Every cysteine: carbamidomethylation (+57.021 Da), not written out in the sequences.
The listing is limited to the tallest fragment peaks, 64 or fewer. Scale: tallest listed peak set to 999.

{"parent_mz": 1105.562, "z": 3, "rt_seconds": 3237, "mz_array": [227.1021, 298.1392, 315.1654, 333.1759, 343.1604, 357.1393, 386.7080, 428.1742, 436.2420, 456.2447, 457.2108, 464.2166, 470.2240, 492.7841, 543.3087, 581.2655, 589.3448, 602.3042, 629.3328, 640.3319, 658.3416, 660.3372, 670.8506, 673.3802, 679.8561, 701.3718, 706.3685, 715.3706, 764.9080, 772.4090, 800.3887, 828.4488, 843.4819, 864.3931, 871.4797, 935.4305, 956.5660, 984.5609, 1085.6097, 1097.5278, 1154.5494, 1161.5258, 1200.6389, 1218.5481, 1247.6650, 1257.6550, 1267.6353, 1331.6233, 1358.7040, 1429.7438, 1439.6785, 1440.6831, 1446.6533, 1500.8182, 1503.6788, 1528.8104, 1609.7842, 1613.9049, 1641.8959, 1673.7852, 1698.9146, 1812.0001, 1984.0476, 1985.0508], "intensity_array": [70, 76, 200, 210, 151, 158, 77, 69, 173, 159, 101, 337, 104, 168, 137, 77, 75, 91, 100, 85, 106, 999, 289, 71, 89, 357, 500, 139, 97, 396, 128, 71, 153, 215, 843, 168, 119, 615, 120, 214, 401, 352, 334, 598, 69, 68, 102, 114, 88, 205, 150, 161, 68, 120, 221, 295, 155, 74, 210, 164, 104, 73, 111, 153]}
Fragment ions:
- y_3, 333.1759
- y_4, 464.2166
- y_6, 660.3372
- y_8, 864.3931
- y_9, 935.4305
- y_11, 1161.5258
- y_11++, 581.2655
- y_12, 1218.5481
- y_13, 1331.6233
- y_14, 1446.6533
- y_15, 1503.6788
- y_17, 1673.7852
- b_4, 602.3042
- b_5, 701.3718
- b_6, 772.4090
- b_6++, 386.7080
- b_7, 871.4797
- b_7++, 436.2420
- b_8, 984.5609
- b_8++, 492.7841
- b_9, 1085.6097
- b_9++, 543.3087
- b_10, 1200.6389
- b_11, 1257.6550
- b_11++, 629.3328
- b_12, 1358.7040
- b_12++, 679.8561
- b_13, 1429.7438
- b_13++, 715.3706
- b_14, 1528.8104
- b_14++, 764.9080
- b_15, 1641.8959
- b_16, 1698.9146
- b_17, 1812.0001
- b_19, 1984.0476
- y_3-H2O, 315.1654
- y_11-CH4SO, 1097.5278
- y_12-CH4SO, 1154.5494
- y_13-CH4SO, 1267.6353
- y_15-CH4SO, 1439.6785
- y_17-CH4SO, 1609.7842
- b_12-H2O++, 670.8506
- b_13-H2O++, 706.3685
- a_5, 673.3802
- a_7, 843.4819
- a_8, 956.5660
- a_14, 1500.8182
- a_15, 1613.9049
- int PE, 227.1021
- int PEA, 298.1392
- int GLGD, 343.1604
- int PVME, 457.2108
- y_15-CH4SO iso1, 1440.6831
- b_19 iso1, 1985.0508
Possible peptides:
1) RW(diox)NLVAVITDGTAVLGLGDIGPEAGM(ox)PVMEGK - highly likely
Molecular formula: C144H236N38O47S2
Calculated monoisotopic mass: 3313.6686 Da
Intensity explained: 92%
Neutral mass: 3313.664 Da

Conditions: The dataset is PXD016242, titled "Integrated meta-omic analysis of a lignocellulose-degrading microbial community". Digestion of the proteins employed trypsin. Instrument = Q Exactive; fragmentation = HCD.